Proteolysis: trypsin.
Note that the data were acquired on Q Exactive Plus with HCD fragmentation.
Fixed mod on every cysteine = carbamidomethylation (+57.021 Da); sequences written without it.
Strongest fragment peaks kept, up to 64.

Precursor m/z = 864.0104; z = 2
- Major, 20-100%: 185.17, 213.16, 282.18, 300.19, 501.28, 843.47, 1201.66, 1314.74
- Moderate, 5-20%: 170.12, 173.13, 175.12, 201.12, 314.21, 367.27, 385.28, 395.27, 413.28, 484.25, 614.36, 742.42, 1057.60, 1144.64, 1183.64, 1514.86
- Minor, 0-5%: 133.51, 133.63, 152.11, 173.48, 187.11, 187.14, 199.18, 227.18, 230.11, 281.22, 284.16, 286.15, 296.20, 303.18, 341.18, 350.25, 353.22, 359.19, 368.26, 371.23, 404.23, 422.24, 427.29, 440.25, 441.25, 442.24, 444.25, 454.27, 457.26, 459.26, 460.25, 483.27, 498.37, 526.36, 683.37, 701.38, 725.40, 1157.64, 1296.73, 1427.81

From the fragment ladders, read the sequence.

Precursor m/z 864.0104 at 2+ works out to 1726.006 Da neutral mass.

Stepping through the y ions from the C-terminus, beginning from water plus a proton (19.018):
y1 175.12: +156.10 = R
y2 303.18: +128.06 = Q
y3 404.23: +101.05 = T
y4 501.28: +97.05 = P
y5 614.36: +113.08 = L/I
y6 742.42: +128.06 = Q
y7 843.47: +101.05 = T
y(n) 1057.60: +214.13 = possibly L/I + T
y(n) 1144.64: +87.04 = S
y(n) 1201.66: +57.02 = G
y(n) 1314.74: +113.08 = L/I
y(n) 1427.81: +113.07 = L/I
y(n) 1514.86: +87.05 = S
Beyond the last y ion, up to the whole peptide (MH+): 212.15 = possibly L/I + V

Here is the b series, read from the N-terminus and starting from a proton (1.007):
b2 213.16: +212.15 = possibly L/I + V
b3 300.19: +87.03 = S
b4 413.28: +113.09 = L/I
b5 526.36: +113.08 = L/I

Reading, N- to C-terminus: <212.15>SLLGS<214.13>TQLPTQR (unresolved stretches are given as masses). Read L as L or I.

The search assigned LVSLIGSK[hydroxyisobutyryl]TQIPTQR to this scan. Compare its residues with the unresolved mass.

212.15: LV, 212.152 by calculation
214.13: K[hydroxyisobutyryl], 214.132 by calculation
The peptide's calculated mass is 1725.999 Da.

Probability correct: 90%
Peaks accounted for:
SL-CO internal 173.13
y1 175.12
a2 185.17
VS internal 187.11
LI-CO internal 199.18
SL internal 201.12
b2 213.16
LI internal 227.18
TQ internal 230.11
b3-H2O 282.18
y2-NH3 286.15
SLI-H2O internal 296.20
b3 300.19
y2 303.18
SLI internal 314.21
GSK[hydroxyisobutyryl]-H2O internal 341.18
GSK[hydroxyisobutyryl] internal 359.19
SLIG internal 371.23
a4 385.28
b4-H2O 395.27
y3 404.23
b4 413.28
y7²⁺ 422.24
TQIP internal 440.25
K[hydroxyisobutyryl]TQ internal 444.25
y4-H2O 483.27
y4-NH3 484.25
a5 498.37
y4 501.28
b5 526.36
y5 614.36
y6-NH3 725.40
y6 742.42
y7 843.47
y8 1057.60
y9 1144.64
y10-H2O 1183.64
y10 1201.66
y11-H2O 1296.73
y11 1314.74
y12 1427.81
y13 1514.86